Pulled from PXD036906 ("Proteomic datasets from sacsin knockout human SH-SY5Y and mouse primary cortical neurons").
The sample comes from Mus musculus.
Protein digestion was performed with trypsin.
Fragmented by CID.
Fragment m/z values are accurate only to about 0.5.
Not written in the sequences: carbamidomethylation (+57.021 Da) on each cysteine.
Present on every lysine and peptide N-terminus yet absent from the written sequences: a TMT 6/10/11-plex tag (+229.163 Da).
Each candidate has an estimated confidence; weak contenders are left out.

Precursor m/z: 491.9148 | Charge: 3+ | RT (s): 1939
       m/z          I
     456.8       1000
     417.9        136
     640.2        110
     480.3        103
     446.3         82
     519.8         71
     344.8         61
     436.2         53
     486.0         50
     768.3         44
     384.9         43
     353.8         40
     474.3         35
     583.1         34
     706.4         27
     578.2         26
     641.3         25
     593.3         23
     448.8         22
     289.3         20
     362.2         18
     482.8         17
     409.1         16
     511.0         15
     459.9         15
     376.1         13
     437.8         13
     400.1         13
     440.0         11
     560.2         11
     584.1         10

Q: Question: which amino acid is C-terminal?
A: It is arginine (R).

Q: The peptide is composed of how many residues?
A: It contains 11 residues.

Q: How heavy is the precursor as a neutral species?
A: 1472.723 Da, which is the difference m/z − 1.00728 multiplied by 3.

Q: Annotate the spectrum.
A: y3 +FNR (436.2), y4 +F (583.1), y5 +G (640.2), y6 +Q (768.3), y6++ (384.9), y7++ +Q (448.8), b4 (578.2), b5 +Q (706.4), b5++ (353.8), b6++ +Q (417.9), b7++ +G (446.3), b8++ +F (519.8), b9++ +F (593.3), b5-H2O++ (344.8), parent-H2O+++ (486.0), y4 iso1 (584.1)

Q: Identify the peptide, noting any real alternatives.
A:
#1 SSSSQQGFFNR [0.99]

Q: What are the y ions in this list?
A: y3, y4, y5, y6 and y7.

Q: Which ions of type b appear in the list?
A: b4, b5, b6, b7, b8 and b9.

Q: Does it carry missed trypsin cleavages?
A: No, none.